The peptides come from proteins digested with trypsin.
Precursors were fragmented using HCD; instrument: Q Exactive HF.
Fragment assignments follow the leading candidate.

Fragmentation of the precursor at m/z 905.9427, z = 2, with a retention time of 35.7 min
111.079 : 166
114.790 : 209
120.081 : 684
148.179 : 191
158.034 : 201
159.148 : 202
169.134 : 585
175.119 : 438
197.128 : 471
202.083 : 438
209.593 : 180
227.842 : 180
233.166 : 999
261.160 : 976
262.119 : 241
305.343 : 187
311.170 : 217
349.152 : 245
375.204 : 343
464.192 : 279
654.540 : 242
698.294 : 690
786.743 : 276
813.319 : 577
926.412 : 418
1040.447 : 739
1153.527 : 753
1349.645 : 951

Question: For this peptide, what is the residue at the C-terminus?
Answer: Residue: arginine (R).

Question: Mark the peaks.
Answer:
120.081,Imm-F
169.134,internal PV-CO
175.119,y1
197.128,internal PV
202.083,internal NS
233.166,a2
261.160,b2
262.119,internal FN
349.152,internal FNS
375.204,b3
464.192,y3
698.294,y5
813.319,y6
926.412,y7
1040.447,y8
1153.527,y9
1349.645,y11

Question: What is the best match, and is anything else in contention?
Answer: LFNSPVLNLDAYC[+57.0215]ER (prob. 99%)

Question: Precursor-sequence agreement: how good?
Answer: The mass error is -0.6 ppm, as the calculated m/z is 905.9433.